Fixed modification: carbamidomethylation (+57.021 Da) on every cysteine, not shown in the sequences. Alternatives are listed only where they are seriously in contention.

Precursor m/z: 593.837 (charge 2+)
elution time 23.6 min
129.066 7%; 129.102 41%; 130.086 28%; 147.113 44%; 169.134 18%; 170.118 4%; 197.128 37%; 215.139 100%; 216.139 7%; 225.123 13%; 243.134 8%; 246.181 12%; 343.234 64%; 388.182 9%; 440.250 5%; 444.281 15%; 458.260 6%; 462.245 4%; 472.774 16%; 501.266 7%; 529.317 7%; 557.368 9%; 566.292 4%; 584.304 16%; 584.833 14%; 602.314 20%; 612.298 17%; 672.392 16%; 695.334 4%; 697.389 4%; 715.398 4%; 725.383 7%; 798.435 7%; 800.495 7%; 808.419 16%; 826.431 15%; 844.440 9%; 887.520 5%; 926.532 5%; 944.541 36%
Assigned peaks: 147.113 [y1], 246.181 [y2], 343.234 [y3], 444.281 [y4], 557.368 [y5], 672.392 [y6], 800.495 [y7], 887.520 [y8], 944.541 [y9], 472.774 [y9²⁺], 529.317 [y10²⁺], 243.134 [b2], 844.440 [b8], 129.102 [y1-H2O], 130.086 [y1-NH3], 926.532 [y9-H2O], 225.123 [b2-H2O], 612.298 [b6-H2O], 725.383 [b7-H2O], 826.431 [b8-H2O], 462.245 [b9-H2O²⁺], 215.139 [a2], 584.833 [parent-H2O²⁺], 169.134 [internal-PV-CO], 197.128 [internal-PV], 388.182 [internal-GSKD], 458.260 [internal-KDLT]
Top hit: EIGSKDLTPVK, 99%
Calculated mass: 1185.6605 Da; Matched intensity: 84%; Bond coverage: 10 of 10; Order not shown by the fragments: none

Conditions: Conditions of this sample: run type: standard. The method of fragmentation was HCD. These are synthetic peptides, not a digest.